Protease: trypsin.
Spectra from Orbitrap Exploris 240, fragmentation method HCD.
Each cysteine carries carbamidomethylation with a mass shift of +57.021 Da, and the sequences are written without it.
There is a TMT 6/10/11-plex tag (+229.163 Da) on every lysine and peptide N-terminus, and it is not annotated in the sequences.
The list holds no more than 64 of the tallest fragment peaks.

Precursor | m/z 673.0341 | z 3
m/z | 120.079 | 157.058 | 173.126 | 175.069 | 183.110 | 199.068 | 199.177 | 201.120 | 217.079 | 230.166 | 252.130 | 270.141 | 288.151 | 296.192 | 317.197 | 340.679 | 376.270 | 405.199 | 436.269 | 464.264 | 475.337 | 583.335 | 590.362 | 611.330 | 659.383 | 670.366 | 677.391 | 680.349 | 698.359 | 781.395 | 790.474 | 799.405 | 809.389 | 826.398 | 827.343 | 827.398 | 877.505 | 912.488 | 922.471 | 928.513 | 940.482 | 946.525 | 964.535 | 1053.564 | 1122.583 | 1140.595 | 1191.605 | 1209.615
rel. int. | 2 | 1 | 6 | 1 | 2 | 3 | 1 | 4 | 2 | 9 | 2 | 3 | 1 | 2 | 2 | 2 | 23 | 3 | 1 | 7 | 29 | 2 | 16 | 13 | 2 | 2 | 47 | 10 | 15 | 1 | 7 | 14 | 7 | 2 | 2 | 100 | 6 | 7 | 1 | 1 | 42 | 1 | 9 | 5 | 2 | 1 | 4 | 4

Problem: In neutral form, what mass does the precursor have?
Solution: 2016.080 Da; that is (m/z − 1.00728) times 3.

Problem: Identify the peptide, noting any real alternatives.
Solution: SFFSEIISSISDVK, probability 0.99

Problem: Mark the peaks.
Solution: 376.27 (y1), 475.34 (y2), 590.36 (y3), 677.39 (y4), 790.47 (y5), 877.51 (y6), 964.54 (y7), 317.20 (b1), 464.26 (b2), 611.33 (b3), 698.36 (b4), 827.40 (b5), 940.48 (b6), 1053.56 (b7), 1140.60 (b8), 659.38 (y4-H2O), 946.53 (y7-H2O), 680.35 (b4-H2O), 809.39 (b5-H2O), 922.47 (b6-H2O), 1122.58 (b8-H2O), 1209.62 (b9-H2O), 436.27 (a2), 583.34 (a3), 670.37 (a4), 799.41 (a5), 912.49 (a6), 157.06 (int SS-H2O), 173.13 (int IS-CO), 175.07 (int SS), 183.11 (int IS-H2O), 199.07 (int SE-H2O), 201.12 (int IS), 217.08 (int SE), 270.14 (int ISS-H2O), 288.15 (int ISS), 120.08 (imm F), 230.17 (whole tag)

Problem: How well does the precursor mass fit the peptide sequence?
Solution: The mass error is -18.8 ppm, as the calculated m/z is 673.0468.

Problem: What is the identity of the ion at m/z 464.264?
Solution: The peak at m/z 464.264 comes from b2, that is, the first 2 residues (SF), charge 1+.